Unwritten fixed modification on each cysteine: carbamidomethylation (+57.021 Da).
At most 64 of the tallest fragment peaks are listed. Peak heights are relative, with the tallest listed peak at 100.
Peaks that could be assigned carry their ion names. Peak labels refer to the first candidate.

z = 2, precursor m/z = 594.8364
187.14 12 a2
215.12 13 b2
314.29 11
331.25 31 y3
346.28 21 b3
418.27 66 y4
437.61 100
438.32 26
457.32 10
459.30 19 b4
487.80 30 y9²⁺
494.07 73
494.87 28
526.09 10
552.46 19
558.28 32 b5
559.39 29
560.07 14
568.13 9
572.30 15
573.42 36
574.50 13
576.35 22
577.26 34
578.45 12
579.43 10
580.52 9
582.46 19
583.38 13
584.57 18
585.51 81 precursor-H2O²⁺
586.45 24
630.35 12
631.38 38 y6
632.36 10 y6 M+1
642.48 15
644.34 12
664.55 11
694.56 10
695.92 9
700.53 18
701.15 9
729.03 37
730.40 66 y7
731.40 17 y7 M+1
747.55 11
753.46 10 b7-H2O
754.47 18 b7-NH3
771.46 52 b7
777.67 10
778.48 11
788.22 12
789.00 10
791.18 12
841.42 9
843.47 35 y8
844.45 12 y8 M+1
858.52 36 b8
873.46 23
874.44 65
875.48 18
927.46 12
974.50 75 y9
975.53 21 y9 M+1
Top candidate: TLMIVNVSPSK
Assignment confidence: high
PTMs: none | Molecular formula: C52H93N13O16S | Bond coverage: 6 of 10 | Source protein: Kinesin-like protein (A0A8W8MIT6) | Protein positions: 616-626 | Taxon: Magallana gigas | Precursor neutral mass: 1187.658 Da

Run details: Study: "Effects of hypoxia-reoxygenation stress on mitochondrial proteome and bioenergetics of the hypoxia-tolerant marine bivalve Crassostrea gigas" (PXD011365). Source species: Magallana gigas. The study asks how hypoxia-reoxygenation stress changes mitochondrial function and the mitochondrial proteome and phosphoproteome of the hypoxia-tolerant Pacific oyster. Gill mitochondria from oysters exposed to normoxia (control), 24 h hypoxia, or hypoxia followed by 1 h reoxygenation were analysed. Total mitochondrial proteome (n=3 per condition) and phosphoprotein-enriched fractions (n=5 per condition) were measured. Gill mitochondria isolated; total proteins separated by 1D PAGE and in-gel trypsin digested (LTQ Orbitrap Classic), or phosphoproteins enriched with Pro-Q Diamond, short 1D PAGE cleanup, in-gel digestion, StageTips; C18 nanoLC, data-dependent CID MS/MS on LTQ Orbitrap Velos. Experimental condition: material: gill mitochondria; extract: phosphoprotein-enriched mitochondrial proteins. Protein digestion was performed with trypsin. Expect fragment mass errors of up to 0.5 m/z.